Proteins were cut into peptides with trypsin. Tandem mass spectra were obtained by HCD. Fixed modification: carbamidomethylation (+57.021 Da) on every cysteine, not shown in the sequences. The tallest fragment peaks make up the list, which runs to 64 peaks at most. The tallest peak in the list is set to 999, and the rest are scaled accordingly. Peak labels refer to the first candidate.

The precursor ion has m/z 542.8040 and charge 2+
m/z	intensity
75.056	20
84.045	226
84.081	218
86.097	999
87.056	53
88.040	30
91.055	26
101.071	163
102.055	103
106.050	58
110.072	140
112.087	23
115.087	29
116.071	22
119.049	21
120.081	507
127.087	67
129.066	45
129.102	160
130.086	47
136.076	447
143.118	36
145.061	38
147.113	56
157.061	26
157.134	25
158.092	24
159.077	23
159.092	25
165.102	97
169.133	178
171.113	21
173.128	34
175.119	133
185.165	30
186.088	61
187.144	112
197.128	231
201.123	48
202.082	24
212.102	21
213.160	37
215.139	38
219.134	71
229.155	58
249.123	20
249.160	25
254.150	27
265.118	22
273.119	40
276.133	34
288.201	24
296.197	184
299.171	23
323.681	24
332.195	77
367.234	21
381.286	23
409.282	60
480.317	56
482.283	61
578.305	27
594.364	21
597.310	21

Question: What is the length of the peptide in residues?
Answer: The peptide has 11 residues.

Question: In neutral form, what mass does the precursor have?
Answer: It comes to 1083.593 Da, via (m/z − 1.00728) × 2.

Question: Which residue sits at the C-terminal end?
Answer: Serine [S].

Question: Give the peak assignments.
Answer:
imm Q-17	84.05
imm L/I	86.10
imm N	87.06
y1-18	88.04
imm Q	101.07
y1	106.05
a2	169.13
b2	197.13
y2-18	201.12
y2	219.13
internal ANS	273.12
b3	296.20
internal IAN	299.17
a4	381.29
b4	409.28
b5	480.32
b6	594.36

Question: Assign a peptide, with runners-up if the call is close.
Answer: PVVIANSGQLS [0.99]